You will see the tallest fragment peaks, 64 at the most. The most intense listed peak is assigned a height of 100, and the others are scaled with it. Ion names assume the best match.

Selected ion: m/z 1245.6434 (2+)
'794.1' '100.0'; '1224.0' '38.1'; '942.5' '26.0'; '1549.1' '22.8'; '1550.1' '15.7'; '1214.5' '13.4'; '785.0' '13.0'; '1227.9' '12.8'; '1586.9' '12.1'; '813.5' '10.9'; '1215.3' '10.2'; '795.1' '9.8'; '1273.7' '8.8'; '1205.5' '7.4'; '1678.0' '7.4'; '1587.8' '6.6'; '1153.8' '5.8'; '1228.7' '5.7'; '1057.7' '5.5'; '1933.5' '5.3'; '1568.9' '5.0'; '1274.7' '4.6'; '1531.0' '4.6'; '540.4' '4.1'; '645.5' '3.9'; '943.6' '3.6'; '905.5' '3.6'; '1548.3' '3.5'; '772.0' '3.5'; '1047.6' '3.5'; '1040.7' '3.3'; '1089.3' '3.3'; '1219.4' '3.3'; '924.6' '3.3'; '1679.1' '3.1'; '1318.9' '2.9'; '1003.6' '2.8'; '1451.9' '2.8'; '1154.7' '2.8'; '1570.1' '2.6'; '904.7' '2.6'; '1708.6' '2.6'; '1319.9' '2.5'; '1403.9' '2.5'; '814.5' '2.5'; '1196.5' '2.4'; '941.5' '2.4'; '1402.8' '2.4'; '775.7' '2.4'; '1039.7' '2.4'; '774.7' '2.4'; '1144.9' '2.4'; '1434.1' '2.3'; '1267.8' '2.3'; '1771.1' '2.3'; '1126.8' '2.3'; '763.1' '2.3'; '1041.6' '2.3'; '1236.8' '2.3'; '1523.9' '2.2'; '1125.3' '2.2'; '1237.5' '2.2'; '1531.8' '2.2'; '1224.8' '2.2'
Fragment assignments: 540.4 [y4+], 813.5 [y7+ +ATT], 942.5 [y8+ +E], 1057.7 [y9+ +D], 1586.9 [y13+], 794.1 [y13++], 1125.3 [y19++], 904.7 [b9+], 1041.6 [b10+ +H], 1154.7 [b11+ +I], 1267.8 [b12+ +L], 1434.1 [b13+ +R(+10)], 1549.1 [b14+ +D], 1678.0 [b15+ +E], 924.6 [y8-H2O+], 1318.9 [y11-H2O+], 1568.9 [y13-H2O+], 785.0 [y13-H2O++], 1771.1 [y15-H2O+], 1531.0 [b14-H2O+], 1126.8 [a11+], 1236.8 [prec-H2O++], 814.5 [y7+ iso1], 943.6 [y8+ iso1], 1319.9 [y11-H2O+ iso1], 1550.1 [b14+ iso1], 1570.1 [y13-H2O+ iso1], 1587.8 [y13+ iso1], 1679.1 [b15+ iso1]
Suggested sequence: ALGIFTVSDHILR(+10)DEATTPEER(+10)
ID confidence: near certain, 99%
Not ruled out: none
Mods: a heavy SILAC label on R13 and a heavy SILAC label on R22
Molecular formula: C95[13C]12H172N22[15N]8O37
Mass error: +2.3 ppm
Intensity explained: 59%
Bonds covered: 9 of 21
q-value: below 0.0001
From protein: Purine nucleoside phosphorylase DeoD-type (deoD, A0A0H3K9T7)
Location: 199-220
Protein's organism: Staphylococcus aureus
Neutral mass: 2489.272 Da

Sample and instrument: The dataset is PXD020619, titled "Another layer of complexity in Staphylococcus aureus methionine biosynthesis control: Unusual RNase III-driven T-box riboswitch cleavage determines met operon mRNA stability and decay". The biological material was derived from Staphylococcus aureus subsp. aureus str. Newman. Proteins were digested with trypsin. Fragmentation method: CID. Fragment tolerance: 0.5 m/z.